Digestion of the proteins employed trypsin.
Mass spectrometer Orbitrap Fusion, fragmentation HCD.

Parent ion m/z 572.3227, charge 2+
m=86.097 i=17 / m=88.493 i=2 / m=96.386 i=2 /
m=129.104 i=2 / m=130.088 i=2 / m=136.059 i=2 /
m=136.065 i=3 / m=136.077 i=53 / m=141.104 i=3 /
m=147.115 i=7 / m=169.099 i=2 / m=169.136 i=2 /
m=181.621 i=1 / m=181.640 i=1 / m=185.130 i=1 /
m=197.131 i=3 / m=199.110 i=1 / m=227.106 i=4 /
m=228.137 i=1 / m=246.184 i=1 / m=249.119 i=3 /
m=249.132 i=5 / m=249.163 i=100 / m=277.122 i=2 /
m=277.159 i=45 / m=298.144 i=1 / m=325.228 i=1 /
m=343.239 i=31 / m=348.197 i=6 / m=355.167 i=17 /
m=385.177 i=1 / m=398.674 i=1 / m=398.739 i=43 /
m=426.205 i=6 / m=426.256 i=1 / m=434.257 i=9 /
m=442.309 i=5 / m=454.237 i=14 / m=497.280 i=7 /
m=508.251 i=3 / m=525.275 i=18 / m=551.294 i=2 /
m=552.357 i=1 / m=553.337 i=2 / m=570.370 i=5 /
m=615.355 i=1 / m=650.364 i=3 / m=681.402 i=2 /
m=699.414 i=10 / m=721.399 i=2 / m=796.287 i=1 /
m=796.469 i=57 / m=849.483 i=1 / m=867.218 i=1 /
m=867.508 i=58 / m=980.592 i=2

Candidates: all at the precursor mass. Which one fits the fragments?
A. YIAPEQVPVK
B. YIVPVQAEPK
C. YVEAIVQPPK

YIAPEQVPVK, choice A. Ion matches (b and y): 13 for A, 5 for B and 2 for C.

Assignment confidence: almost certain
Marked peaks: 86.097: imm L/I; 129.104: y1-H2O; 130.088: y1-NH3; 136.077: imm Y; 141.104: internal AP-CO; 147.115: y1; 169.099: internal AP; 169.136: internal VP-CO; 185.130: internal IA; 197.131: internal VP; 199.110: internal PE-CO; 227.106: internal PE; 228.137: internal QV; 246.184: y2; 249.163: a2; 277.159: b2; 298.144: internal APE; 325.228: y3-H2O; 343.239: y3; 348.197: b3; 355.167: internal PEQ; 398.739: y7++; 426.205: internal APEQ; 434.257: y8++; 442.309: y4; 454.237: internal PEQV; 551.294: internal PEQVP; 570.370: y5; 650.364: internal PEQVPV; 681.402: y6-H2O; 699.414: y6; 796.469: y7; 867.508: y8; 980.592: y9